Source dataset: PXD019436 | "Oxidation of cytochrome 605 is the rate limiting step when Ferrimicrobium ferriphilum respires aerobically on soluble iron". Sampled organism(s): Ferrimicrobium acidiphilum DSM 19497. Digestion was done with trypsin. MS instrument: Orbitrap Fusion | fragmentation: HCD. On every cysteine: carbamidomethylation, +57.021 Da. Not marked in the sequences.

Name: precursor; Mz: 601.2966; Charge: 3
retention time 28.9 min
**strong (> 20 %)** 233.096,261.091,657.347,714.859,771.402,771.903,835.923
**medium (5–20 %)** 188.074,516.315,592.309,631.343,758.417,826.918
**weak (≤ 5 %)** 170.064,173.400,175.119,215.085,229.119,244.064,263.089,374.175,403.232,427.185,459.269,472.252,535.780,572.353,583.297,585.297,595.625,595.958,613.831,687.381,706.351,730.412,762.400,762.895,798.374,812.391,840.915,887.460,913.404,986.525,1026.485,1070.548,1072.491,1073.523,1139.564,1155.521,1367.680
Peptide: MEIDSRPNEVDIVER (near certain, 99%)
Theoretical neutral mass: 1800.8676 Da
Source protein: Chaperone protein ClpB (clpB, A0A0D8FVV8)
Protein positions: 391-405
Protein's organism: Ferrimicrobium acidiphilum
Measured neutral mass: 1800.868 Da
Fragment assignments: 175.12 is y1; 403.23 is y3; 516.32 is y4; 631.34 is y5; 730.41 is y6; 1070.55 is y9; 535.78 is y9++; 613.83 is y10++; 657.35 is y11++; 714.86 is y12++; 771.40 is y13++; 835.92 is y14++; 261.09 is b2; 374.18 is b3; 706.35 is y12-NH3++; 762.40 is y13-H2O++; 762.90 is y13-NH3++; 826.92 is y14-H2O++; 233.10 is a2; 595.63 is p-NH3+++; 229.12 is ID internal; 472.25 is IDSR internal; 595.96 is p-NH3+++ isotope; 771.90 is y13++ isotope